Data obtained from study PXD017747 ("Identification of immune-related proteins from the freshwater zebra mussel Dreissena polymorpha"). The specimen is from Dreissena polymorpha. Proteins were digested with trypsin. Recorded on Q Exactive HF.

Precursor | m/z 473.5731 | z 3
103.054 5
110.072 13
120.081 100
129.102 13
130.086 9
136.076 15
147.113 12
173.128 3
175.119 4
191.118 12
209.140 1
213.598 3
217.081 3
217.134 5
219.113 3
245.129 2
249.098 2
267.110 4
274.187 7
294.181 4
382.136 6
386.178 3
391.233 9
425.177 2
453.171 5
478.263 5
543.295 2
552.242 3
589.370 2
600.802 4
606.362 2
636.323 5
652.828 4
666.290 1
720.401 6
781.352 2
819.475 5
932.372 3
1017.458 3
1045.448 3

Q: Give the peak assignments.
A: y1 +K (147.113) | y2 +F (294.181) | y3 +P (391.233) | y4 +S (478.263) | y5 +K (606.362) | y6 +N (720.401) | y7 +V (819.475) | y9++ +EH (543.295) | y10++ +D (600.802) | y11++ +A (636.323) | b2 +FA (219.113) | y1-H2O (129.102) | y1-NH3 (130.086) | a2 (191.118) | int PF-CO (217.134) | int PF (245.129) | int EH-H2O (249.098) | int EH (267.110) | int DEH (382.136) | int ADEH (453.171) | imm. H (110.072) | imm. F (120.081)

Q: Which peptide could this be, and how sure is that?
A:
1. FADEHVNKSPFK [near certain, 99%]

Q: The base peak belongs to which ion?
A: The peak at m/z 120.081 is imm. F: the immonium ion of phenylalanine.

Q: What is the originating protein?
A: Uncharacterized protein (DPMN_118122, A0A9D4JN80), residues 3313 to 3324.

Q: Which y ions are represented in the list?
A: y1, y2, y3, y4, y5, y6, y7, y9, y10 and y11.

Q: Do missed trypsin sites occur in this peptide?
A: The sequence shows 1: after K8.